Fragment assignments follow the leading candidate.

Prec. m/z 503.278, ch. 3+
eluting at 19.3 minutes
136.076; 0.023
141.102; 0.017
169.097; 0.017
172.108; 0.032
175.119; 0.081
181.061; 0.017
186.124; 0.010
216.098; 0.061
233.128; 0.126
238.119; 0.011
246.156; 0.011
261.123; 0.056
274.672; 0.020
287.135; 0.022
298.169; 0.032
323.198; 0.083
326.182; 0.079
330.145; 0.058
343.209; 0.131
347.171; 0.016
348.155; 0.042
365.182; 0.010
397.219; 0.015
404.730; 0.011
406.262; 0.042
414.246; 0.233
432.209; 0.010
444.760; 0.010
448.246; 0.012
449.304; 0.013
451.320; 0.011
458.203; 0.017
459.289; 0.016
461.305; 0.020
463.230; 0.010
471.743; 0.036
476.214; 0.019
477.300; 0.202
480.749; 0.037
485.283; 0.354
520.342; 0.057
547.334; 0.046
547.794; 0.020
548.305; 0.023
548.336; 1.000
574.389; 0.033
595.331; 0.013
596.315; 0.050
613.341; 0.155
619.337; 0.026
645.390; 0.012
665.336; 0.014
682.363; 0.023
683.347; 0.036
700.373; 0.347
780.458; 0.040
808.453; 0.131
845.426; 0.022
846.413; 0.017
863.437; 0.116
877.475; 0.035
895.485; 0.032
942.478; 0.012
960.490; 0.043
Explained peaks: 136.076 = Y immonium; 141.102 = internal-AP-CO; 169.097 = internal-AP; 172.108 = y3^2; 175.119 = y1; 216.098 = internal-SQ; 233.128 = internal-PY-CO; 246.156 = y2; 261.123 = internal-PY; 287.135 = internal-SQA; 326.182 = y3-NH3; 330.145 = internal-PYS-H2O; 343.209 = y3; 348.155 = internal-PYS; 397.219 = y4-NH3; 406.262 = b1; 414.246 = y4; 449.304 = a2; 459.289 = b2-H2O; 471.743 = y9-H2O^2; 476.214 = internal-PYSQ; 477.300 = b2; 480.749 = y9^2; 485.283 = y5; 520.342 = a3; 548.336 = b3; 596.315 = y6-NH3; 613.341 = y6; 645.390 = b4; 682.363 = y7-H2O; 683.347 = y7-NH3; 700.373 = y7; 780.458 = a5; 808.453 = b5; 845.426 = y8-H2O; 846.413 = y8-NH3; 863.437 = y8; 877.475 = b6-H2O; 895.485 = b6; 942.478 = y9-H2O; 960.490 = y9
Best hit: (+304.21)-TAAPYSQAAPAR
Match probability: 99%
Also possible: none in contention
Calculated monoisotopic mass: 1506.8115 Da; Share of listed intensity explained: 89%; Protein match: Rabphilin-3A (Rph3a, P47708); Taxon: Mus musculus; Order taken from the database: none

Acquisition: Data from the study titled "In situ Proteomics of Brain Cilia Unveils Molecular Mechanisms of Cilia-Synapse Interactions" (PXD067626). The biological material was derived from Mus musculus. Conditions of this sample: extract: streptavidin-enriched biotinylated proteins; fraction: fraction 4. Cleaved with trypsin. Fragmentation by HCD.